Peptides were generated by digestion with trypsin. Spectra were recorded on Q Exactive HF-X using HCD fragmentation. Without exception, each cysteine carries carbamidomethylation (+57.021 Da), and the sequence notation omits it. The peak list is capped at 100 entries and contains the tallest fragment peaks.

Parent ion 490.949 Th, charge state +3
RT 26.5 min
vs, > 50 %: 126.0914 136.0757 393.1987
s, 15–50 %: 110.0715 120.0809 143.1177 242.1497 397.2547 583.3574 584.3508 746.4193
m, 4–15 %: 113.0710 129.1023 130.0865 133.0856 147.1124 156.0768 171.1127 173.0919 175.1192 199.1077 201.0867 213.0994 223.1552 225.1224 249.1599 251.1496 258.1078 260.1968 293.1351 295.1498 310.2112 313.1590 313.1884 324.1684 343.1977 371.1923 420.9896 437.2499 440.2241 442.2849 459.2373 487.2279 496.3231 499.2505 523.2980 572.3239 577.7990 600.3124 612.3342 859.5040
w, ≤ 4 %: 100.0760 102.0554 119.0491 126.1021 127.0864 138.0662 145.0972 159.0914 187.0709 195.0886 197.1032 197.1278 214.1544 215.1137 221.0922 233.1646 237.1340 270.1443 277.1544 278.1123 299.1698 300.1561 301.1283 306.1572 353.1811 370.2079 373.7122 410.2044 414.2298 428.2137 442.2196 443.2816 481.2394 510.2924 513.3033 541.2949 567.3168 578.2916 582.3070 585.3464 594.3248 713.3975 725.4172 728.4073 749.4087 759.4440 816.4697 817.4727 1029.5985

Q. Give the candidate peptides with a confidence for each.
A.
1. AK[+42.0106]AEGILYSVHLK (0.99)

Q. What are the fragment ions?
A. {"147.1124": "y1", "260.1968": "y2", "397.2547": "y3", "496.3231": "y4", "583.3574": "y5", "746.4193": "y6", "373.7122": "y6(2+)", "859.5040": "y7", "1029.5985": "y9", "242.1497": "b2", "313.1884": "b3", "499.2505": "b5", "612.3342": "b6", "725.4172": "b7", "129.1023": "y1-18", "130.0865": "y1-17", "728.4073": "y6-18", "225.1224": "b2-17", "481.2394": "b5-18", "594.3248": "b6-18", "214.1544": "a2", "258.1078": "AEG internal", "300.1561": "EGI internal", "306.1572": "SVH-18 internal", "324.1684": "SVH internal", "353.1811": "K[+42.0106]AE-18 internal", "371.1923": "K[+42.0106]AE internal", "428.2137": "K[+42.0106]AEG internal", "437.2499": "SVHL internal", "487.2279": "YSVH internal", "102.0554": "E immonium", "110.0715": "H immonium", "126.0914": "K(ac)-17 immonium", "136.0757": "Y immonium", "143.1177": "K(ac) immonium"}

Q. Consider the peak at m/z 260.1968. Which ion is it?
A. The signal at m/z 260.1968 corresponds to y2, namely the last 2 residues (LK), charge 1+.

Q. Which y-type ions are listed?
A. y1, y2, y3, y4, y5, y6, y7 and y9.

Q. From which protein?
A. Isocitrate dehydrogenase [NADP] (idh, Q9KZF3), residues 243 to 255.

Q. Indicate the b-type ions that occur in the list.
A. b2, b3, b5, b6 and b7.